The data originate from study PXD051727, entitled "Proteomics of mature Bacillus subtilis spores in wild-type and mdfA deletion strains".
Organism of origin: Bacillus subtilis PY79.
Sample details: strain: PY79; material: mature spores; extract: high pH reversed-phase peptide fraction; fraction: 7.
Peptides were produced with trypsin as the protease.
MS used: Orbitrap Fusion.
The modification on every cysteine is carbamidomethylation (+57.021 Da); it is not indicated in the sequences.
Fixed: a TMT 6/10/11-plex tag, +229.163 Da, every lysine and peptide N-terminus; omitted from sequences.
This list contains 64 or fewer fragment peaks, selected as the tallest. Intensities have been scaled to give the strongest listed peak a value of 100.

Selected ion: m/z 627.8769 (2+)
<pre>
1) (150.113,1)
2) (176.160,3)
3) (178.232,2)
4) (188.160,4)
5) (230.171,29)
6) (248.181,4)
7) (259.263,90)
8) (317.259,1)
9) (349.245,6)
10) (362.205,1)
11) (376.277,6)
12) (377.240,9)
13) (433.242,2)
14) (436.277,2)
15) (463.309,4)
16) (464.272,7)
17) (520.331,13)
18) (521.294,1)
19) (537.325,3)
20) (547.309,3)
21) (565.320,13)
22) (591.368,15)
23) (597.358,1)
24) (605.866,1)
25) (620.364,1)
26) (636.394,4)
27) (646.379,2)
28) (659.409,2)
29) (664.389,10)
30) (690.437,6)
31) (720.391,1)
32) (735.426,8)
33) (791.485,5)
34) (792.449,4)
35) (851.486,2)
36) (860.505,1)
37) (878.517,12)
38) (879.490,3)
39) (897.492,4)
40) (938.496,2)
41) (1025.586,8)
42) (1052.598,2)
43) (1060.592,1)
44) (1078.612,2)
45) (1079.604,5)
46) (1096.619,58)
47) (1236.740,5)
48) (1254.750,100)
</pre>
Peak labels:
- 376.277: y1
- 463.309: y2
- 520.331: y3
- 591.368: y4
- 690.437: y5
- 791.485: y6
- 878.517: y7
- 377.240: b1
- 464.272: b2
- 565.320: b3
- 664.389: b4
- 735.426: b5
- 792.449: b6
- 860.505: y7-H2O
- 547.309: b3-H2O
- 646.379: b4-H2O
- 349.245: a1
- 436.277: a2
- 537.325: a3
- 636.394: a4
- 1254.750: precursor
- 230.171: intact tag
Match: FSTVAGSK, firm
Modified residues: only the fixed ones | Theoretical neutral mass: 1253.7385 Da | Backbone bonds with an ion: 7 of 7 | Taxon: Bacillus subtilis | Residues the ladder does not order: none